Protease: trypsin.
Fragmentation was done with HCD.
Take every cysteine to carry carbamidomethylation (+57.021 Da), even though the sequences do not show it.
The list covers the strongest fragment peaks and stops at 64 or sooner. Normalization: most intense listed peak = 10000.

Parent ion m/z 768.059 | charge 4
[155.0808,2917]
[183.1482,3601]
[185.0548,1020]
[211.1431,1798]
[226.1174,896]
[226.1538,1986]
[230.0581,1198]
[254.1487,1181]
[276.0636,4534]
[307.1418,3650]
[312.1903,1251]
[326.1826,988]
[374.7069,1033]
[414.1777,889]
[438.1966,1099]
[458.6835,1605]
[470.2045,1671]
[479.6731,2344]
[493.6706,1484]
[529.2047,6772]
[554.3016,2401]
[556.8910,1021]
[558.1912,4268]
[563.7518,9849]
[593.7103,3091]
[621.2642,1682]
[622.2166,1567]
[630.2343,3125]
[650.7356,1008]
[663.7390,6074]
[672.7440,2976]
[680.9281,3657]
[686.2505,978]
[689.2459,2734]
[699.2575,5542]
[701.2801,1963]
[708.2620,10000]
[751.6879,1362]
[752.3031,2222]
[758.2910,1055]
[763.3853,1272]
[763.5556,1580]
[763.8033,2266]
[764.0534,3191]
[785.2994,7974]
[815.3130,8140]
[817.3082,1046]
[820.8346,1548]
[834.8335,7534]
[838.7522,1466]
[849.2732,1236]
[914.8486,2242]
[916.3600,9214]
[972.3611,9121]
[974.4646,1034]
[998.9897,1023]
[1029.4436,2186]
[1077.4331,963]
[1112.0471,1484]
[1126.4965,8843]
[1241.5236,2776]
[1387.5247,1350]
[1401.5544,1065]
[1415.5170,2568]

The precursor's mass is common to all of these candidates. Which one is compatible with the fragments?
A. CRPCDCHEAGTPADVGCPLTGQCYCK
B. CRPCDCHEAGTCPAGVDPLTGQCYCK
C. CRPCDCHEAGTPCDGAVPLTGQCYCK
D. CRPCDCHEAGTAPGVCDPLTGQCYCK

D

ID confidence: secure, 99%
Fragment matches:
m/z 708.2620: b(12)^2
m/z 563.7518: y(9)^2
m/z 916.3600: y(7)
m/z 972.3611: b(17)^2
m/z 1126.4965: y(9)
m/z 815.3130: y(6)
m/z 785.2994: b(14)^2
m/z 834.8335: b(15)^2
m/z 529.2047: int(PGVCD)
m/z 663.7390: b(11)-H2O^2
m/z 699.2575: b(12)-H2O^2
m/z 276.0636: int(CD)
m/z 558.1912: b(8)^2
m/z 680.9281: b(18)^3
m/z 307.1418: y(2)
m/z 183.1482: int(PL-CO)
m/z 764.0534: p-NH3^4 13C
m/z 630.2343: y(4)
m/z 593.7103: b(9)^2
m/z 672.7440: b(11)^2
m/z 155.0808: int(PG)
m/z 1241.5236: y(10)
m/z 689.2459: b(5)
m/z 1415.5170: b(12)
m/z 763.8033: p-NH3^4
m/z 914.8486: b(16)^2
m/z 752.3031: b(20)^3
m/z 1029.4436: y(8)
m/z 701.2801: y(11)^2
m/z 211.1431: int(PL)
m/z 621.2642: y(10)^2
m/z 470.2045: y(3)
m/z 458.6835: y(7)^2
m/z 763.5556: p-H2O^4
m/z 622.2166: b(10)^2
m/z 493.6706: b(7)^2
m/z 1387.5247: a(12)
m/z 312.1903: int(PLT)
m/z 849.2732: b(6)
m/z 254.1487: int(PGV)
m/z 1401.5544: y(11)
m/z 758.2910: y(5)
m/z 556.8910: b(15)^3
m/z 1077.4331: b(19)^2
m/z 226.1174: int(APG)
m/z 414.1777: int(PGVC)